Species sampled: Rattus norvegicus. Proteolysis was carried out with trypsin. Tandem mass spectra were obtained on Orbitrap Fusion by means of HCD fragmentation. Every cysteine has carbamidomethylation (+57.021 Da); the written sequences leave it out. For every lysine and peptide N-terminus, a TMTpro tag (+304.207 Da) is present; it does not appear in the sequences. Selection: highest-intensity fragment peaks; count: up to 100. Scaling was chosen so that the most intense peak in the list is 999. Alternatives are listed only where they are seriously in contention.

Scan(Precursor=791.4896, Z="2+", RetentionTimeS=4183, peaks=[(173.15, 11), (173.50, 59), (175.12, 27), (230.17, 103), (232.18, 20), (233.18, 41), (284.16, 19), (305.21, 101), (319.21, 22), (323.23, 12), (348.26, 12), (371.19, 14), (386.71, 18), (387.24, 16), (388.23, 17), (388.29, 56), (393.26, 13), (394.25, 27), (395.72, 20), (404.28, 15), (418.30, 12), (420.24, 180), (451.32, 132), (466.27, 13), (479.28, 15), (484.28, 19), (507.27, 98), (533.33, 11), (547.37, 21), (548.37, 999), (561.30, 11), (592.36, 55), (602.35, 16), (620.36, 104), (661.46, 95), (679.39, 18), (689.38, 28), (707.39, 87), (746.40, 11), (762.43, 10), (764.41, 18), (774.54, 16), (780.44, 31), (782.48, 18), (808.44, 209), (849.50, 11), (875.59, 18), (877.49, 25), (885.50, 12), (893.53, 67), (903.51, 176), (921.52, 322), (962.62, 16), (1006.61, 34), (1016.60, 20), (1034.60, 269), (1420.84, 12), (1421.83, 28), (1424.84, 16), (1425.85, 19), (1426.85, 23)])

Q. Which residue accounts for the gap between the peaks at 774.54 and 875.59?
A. The peaks are 101.05 apart, matching threonine (T) with residue mass 101.05.

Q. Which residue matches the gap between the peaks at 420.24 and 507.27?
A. The match is serine (S): gap 87.03, residue mass 87.03.

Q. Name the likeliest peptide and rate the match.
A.
#1 DSLSTLIPK [very strong, 99%]

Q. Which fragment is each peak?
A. intact tag (305.21), b1 (420.24), y1 (451.32), a2 (479.28), b2 (507.27), y2 (548.37), a3 (592.36), b3-H2O (602.35), b3 (620.36), y3 (661.46), a4 (679.39), b4-H2O (689.38), b4 (707.39), y4 (774.54), a5 (780.44), prec-H2O(2+) (782.48), b5 (808.44), y5 (875.59), a6 (893.53), b6-H2O (903.51), b6 (921.52), y6 (962.62), a7 (1006.61), b7-H2O (1016.60), b7 (1034.60)

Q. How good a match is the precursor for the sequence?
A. The calculated m/z comes out at 791.4890, for an error of +0.8 ppm.